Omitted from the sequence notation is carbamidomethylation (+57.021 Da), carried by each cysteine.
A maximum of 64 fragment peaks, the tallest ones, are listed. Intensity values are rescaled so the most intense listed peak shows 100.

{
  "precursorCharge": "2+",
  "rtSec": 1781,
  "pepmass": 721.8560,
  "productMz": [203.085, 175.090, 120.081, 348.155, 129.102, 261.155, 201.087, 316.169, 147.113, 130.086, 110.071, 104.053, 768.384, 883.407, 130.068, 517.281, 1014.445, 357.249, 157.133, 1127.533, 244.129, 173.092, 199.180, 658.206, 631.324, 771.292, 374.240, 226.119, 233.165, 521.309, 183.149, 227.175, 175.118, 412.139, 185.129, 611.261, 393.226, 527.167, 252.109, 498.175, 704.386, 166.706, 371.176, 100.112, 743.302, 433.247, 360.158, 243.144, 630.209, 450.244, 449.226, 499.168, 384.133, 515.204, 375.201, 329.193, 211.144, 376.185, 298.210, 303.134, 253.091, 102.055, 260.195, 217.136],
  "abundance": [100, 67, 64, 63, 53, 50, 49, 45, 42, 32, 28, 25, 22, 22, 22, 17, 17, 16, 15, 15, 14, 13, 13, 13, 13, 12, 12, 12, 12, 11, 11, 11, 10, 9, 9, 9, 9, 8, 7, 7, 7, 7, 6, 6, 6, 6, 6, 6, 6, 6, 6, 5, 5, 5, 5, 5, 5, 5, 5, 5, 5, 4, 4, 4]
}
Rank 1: MAILMDHNCPIK (confident, 99%)
Mods: only the fixed ones | Elemental formula: C61H103N17O17S3 | Matched intensity: 58% | Bond coverage: 10 of 11 | Species: Homo sapiens | Measured neutral mass: 1441.697 Da | Stretches of unproven order: M1-A2
Annotation:
147.113	y1
260.195	y2
357.249	y3
517.281	y4
631.324	y5
768.384	y6
883.407	y7
1014.445	y8
1127.533	y9
203.085	b2
316.169	b3
129.102	y1-H2O
130.086	y1-NH3
376.185	y6-NH3^2
175.090	a2
157.133	internal AI-CO
183.149	internal PI-CO
185.129	internal AI
199.180	internal IL-CO
211.144	internal PI
227.175	internal IL
252.109	internal HN
253.091	internal DH
298.210	internal AIL
360.158	internal LMD
371.176	internal CPI
384.133	internal MDH
412.139	internal HNC
498.175	internal MDHN
527.167	internal DHNC
104.053	imm. M
110.071	imm. H

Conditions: The sample was sourced from Homo sapiens. Peptides were generated by digestion with trypsin. Fragmentation was carried out by HCD.